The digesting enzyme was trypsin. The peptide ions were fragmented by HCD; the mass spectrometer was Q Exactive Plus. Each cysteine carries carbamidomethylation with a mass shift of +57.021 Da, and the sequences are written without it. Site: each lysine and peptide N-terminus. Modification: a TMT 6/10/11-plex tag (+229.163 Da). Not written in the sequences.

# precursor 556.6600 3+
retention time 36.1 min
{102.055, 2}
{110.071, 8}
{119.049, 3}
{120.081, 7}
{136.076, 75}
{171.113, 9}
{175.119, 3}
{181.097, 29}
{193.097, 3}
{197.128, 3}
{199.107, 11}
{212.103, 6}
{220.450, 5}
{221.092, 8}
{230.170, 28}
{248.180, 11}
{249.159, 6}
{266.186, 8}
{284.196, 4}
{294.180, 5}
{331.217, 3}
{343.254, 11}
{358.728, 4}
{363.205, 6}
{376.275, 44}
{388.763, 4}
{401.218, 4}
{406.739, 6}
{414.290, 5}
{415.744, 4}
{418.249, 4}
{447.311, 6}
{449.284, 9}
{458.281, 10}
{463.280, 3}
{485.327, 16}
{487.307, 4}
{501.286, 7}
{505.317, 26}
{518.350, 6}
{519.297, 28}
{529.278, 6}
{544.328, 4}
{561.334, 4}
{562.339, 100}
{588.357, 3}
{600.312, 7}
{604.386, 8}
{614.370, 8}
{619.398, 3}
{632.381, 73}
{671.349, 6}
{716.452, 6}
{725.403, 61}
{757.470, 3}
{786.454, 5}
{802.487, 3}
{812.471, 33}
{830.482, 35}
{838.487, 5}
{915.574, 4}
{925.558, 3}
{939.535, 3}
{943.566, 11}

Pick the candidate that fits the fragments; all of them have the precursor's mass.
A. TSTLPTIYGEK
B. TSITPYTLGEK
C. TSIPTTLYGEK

TSTLPTIYGEK, labeled A. Matched fragment ions of the b and y series: 13 for A, 7 for B and 11 for C.

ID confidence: almost certain
Interpreted peaks: {"y3": 562.339, "immonium Y": 136.076, "b4": 632.381, "y4": 725.403, "y1": 376.275, "b6": 830.482, "b6-H2O": 812.471, "internal-PT-H2O": 181.097, "b3": 519.297, "cleaved tag": 230.170, "y2": 505.317, "internal-PT": 199.107, "b7": 943.566, "internal-PT-CO": 171.113, "a4": 604.386, "internal-YG": 221.092, "b4-H2O": 614.370, "b3-H2O": 501.286, "y4²⁺": 363.205, "y5": 838.487, "y3-H2O": 544.328, "a7": 915.574, "b2": 418.249, "y2-H2O": 487.307, "b7-H2O": 925.558, "a6": 802.487, "internal-YG-CO": 193.097, "b1": 331.217, "y6": 939.535, "immonium E": 102.055}